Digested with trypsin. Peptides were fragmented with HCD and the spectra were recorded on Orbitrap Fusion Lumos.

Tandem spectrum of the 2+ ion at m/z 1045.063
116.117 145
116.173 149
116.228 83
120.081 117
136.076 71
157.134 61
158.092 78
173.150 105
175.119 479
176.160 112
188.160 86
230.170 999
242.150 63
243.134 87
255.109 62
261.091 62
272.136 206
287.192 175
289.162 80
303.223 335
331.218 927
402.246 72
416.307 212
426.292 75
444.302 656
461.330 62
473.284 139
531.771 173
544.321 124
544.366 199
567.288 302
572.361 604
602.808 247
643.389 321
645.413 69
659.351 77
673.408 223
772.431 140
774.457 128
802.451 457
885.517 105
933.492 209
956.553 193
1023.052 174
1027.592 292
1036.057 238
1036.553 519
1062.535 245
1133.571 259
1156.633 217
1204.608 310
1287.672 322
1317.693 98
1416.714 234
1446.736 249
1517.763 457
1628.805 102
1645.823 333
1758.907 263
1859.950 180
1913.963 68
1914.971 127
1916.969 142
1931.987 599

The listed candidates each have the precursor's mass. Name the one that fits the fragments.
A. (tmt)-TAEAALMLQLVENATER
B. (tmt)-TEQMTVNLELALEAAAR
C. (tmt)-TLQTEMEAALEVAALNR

(C)

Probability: 99%
Annotated peaks: 158.09 [y1-NH3] | 175.12 [y1] | 230.17 [whole tag] | 242.15 [internal LQ] | 243.13 [internal LE] | 261.09 [internal EM] | 272.14 [y2-NH3] | 289.16 [y2] | 303.22 [a1] | 331.22 [b1] | 402.25 [y3] | 416.31 [a2] | 426.29 [b2-H2O] | 444.30 [b2] | 473.28 [y4] | 544.32 [y5] | 544.37 [a3] | 572.36 [b3] | 643.39 [y6] | 645.41 [a4] | 673.41 [b4] | 772.43 [y7] | 774.46 [a5] | 802.45 [b5] | 885.52 [y8] | 933.49 [b6] | 956.55 [y9] | 1027.59 [y10] | 1036.06 [precursor-H2O 2+] | 1036.55 [precursor-NH3 2+] | 1062.54 [b7] | 1133.57 [b8] | 1156.63 [y11] | 1204.61 [b9] | 1287.67 [y12] | 1317.69 [b10] | 1416.71 [y13] | 1446.74 [b11] | 1517.76 [y14] | 1628.81 [y15-NH3] | 1645.82 [y15] | 1758.91 [y16]